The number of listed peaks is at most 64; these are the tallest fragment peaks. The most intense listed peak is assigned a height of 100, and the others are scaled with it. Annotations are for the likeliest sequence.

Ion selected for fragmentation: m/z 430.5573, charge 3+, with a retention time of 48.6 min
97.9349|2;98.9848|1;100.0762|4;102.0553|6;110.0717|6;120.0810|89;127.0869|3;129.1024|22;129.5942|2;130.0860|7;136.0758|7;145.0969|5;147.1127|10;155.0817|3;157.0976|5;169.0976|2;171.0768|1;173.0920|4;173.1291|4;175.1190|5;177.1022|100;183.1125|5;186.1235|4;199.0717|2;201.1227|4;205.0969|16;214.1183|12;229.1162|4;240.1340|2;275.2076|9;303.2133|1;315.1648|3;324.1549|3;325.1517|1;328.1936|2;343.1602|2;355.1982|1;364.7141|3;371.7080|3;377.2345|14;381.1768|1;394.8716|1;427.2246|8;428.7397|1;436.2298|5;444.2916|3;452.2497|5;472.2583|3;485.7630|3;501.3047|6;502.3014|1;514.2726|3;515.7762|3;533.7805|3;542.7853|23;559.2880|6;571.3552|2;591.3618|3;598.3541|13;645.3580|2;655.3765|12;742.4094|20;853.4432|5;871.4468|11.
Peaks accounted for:
m/z 175.12: y1 +R
m/z 444.29: y4 +VVA
m/z 591.36: y5 +F
m/z 364.71: y6 2+ +H
m/z 428.74: y8 2+ +GA
m/z 472.26: y9 2+ +S
m/z 515.78: y10 2+ +S
m/z 559.29: y11 2+ +S
m/z 173.09: b2 +AT
m/z 328.19: y3-NH3
m/z 155.08: b2-H2O
m/z 145.10: a2
m/z 110.07: imm. H
m/z 120.08: imm. F
Peptide: ATSSSGAHFVVAR (prob. 95%)
Modifications: none
Elemental formula: C55H88N18O18
Monoisotopic mass: 1288.6524 Da
Explained intensity: 26%
Protein match: SCP domain-containing protein (NEMVEDRAFT_v1g65994, A7RHM8)
Species: Nematostella vectensis
Order not shown by the fragments: A1-T2, G6-A7, V10-A12
Probable co-eluting peptide: GFGGVESGPPEKK [z=3] - y1 147.11, b2 205.10, y2 275.21, y4 501.30, y5 598.35, y6 655.38, y7 742.41, y8 871.45

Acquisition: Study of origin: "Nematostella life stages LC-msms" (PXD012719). The origin of the sample is Nematostella vectensis. Peptides were generated by digestion with trypsin. Fragment spectra were generated by HCD and measured on Q Exactive.